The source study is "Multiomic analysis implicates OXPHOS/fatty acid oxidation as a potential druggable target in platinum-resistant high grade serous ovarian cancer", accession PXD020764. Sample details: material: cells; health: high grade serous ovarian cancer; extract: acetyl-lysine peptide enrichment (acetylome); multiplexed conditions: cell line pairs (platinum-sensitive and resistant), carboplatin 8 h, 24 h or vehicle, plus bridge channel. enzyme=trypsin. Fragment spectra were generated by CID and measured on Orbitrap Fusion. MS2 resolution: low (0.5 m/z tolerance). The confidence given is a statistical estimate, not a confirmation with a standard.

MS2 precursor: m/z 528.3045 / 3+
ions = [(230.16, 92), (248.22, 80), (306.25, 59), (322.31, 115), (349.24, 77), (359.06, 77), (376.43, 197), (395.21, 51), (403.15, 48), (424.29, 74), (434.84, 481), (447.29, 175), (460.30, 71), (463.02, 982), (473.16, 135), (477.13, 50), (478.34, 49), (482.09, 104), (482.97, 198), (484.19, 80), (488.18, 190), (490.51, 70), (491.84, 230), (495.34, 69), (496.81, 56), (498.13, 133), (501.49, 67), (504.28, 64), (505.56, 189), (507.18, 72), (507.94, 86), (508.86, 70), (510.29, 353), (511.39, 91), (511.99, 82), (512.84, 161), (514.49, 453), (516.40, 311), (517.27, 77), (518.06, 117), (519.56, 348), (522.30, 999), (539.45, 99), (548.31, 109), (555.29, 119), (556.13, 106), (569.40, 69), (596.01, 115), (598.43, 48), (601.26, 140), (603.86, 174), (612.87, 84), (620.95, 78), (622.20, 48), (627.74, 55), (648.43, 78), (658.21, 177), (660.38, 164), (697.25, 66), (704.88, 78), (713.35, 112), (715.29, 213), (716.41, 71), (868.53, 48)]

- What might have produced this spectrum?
  (+229.16)-TEPTGPK(+42.01)LEALR
ID confidence: 0.99

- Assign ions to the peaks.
  359.06 → y3
434.84 → y7²⁺
460.30 → b2
463.02 → y8²⁺
488.18 → y4
491.84 → b7²⁺
522.30 → p-H2O³⁺
548.31 → b8²⁺
601.26 → y5
603.86 → b9-H2O²⁺
612.87 → b9²⁺
648.43 → b10²⁺
658.21 → b4
697.25 → b5-H2O
704.88 → b11²⁺
715.29 → b5
716.41 → b5 13C
868.53 → y7

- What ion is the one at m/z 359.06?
  The annotation at m/z 359.06 is y3, which stands for the last 3 residues (ALR), charge 1+.

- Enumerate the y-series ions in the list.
  y3, y4, y5, y7 and y8.

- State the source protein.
  Nuclear mitotic apparatus protein 1 (NUMA1, Q14980), residues 1115 to 1126.